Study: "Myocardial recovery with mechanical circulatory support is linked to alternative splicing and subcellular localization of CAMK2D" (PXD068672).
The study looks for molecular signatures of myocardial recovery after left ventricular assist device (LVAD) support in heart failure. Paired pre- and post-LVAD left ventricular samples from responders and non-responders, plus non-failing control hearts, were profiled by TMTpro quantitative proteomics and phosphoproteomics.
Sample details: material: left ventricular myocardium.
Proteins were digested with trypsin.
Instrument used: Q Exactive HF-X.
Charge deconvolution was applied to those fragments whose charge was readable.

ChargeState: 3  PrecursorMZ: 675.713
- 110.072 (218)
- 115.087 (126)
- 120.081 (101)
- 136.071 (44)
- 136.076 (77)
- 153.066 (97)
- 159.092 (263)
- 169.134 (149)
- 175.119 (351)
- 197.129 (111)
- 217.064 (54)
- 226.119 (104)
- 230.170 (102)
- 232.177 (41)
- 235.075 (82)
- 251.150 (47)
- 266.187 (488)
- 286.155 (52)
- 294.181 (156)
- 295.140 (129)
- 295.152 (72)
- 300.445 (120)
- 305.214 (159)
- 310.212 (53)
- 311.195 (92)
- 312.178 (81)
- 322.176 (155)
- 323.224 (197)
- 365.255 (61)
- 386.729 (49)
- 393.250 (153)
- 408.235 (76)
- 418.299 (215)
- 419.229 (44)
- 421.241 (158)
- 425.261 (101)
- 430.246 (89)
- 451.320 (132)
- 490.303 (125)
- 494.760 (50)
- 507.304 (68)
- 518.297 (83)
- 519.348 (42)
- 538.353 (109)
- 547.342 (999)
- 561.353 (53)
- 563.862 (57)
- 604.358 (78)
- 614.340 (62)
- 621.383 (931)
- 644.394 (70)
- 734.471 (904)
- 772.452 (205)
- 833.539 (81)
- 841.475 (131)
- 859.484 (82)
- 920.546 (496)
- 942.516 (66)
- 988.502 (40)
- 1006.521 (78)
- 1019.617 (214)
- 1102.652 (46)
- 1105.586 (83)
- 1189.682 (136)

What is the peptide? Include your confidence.
(+304.21)-LEPQSM(+15.99)VWLPVLHR [confident, 99%]

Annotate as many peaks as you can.
110.072 = H immonium, 159.092 = W immonium, 169.134 = PV-CO internal, 175.119 = y(1), 197.129 = PV internal, 217.064 = SM(+15.99)-H2O internal, 226.119 = PQ internal, 235.075 = SM(+15.99) internal, 251.150 = LH internal, 286.155 = VW internal, 295.152 = y(2)-NH3, 305.214 = tag ion, 310.212 = LPV internal, 311.195 = y(5) 2+, 312.178 = y(2), 408.235 = y(3)-NH3, 418.299 = b(1), 425.261 = y(3), 507.304 = y(4)-NH3, 519.348 = a(2), 547.342 = b(2), 604.358 = y(5)-NH3, 621.383 = y(5), 644.394 = b(3), 734.471 = y(6), 772.452 = b(4), 841.475 = b(5)-H2O, 859.484 = b(5), 920.546 = y(7), 942.516 = b(6)-CH4SO, 988.502 = b(6)-H2O, 1006.521 = b(6), 1019.617 = y(8), 1102.652 = y(9)-CH4SO, 1105.586 = b(7), 1189.682 = y(10)-CH4SO